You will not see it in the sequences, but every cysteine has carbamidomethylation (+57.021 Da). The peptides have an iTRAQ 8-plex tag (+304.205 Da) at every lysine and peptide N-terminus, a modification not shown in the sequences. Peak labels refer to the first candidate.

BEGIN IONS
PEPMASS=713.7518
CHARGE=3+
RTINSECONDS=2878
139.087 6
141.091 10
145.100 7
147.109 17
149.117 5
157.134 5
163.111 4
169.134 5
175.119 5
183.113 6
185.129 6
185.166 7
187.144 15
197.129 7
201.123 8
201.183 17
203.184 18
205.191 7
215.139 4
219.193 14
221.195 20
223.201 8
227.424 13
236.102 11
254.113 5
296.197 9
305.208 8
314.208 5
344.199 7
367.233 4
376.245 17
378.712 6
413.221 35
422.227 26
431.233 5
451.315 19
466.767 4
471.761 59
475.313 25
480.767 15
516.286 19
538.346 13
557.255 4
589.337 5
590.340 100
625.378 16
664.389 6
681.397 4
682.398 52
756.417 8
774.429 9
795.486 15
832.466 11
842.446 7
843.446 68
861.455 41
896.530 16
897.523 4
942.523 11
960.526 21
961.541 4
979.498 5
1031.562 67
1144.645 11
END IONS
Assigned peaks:
- 451.315: y1+ +K
- 538.346: y2+ +S
- 625.378: y3+ +S
- 682.398: y4+ +G
- 795.486: y5+ +L
- 896.530: y6+ +T
- 376.245: b1+ +A
- 475.313: b2+ +V
- 590.340: b3+ +D
- 774.429: b5+ +PS
- 861.455: b6+ +S
- 960.526: b7+ +V
- 1031.562: b8+ +A
- 1144.645: b9+ +L
- 664.389: y4-H2O+
- 756.417: b5-H2O+
- 843.446: b6-H2O+
- 157.134: internal AL-CO
- 183.113: internal VT-H2O
- 185.129: internal AL
- 187.144: internal TL-CO
- 201.123: internal VT
- 215.139: internal TL
- 296.197: internal LVT-H2O
- 314.208: internal LVT
- 305.208: intact tag
Call: AVDPSSVALVTLGSSK
Estimated confidence: confident, 99%
Precursor mass error: -3.4 ppm; Bond coverage: 14 of 15; Protein match: Nucleoporin 210 (NUP210, A0A452F5S9); Taxon: Capra hircus; Measured neutral mass: 2138.234 Da; Residues whose order the peaks leave open: P4-S5

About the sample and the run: This sample is of Capra hircus origin. Conditions of this sample: strain: Anhui white goat; material: ovary; itraq mix: prepubertal and pubertal ovaries. Digestion enzyme: trypsin. The mass spectrometer used for acquisition was Q Exactive HF.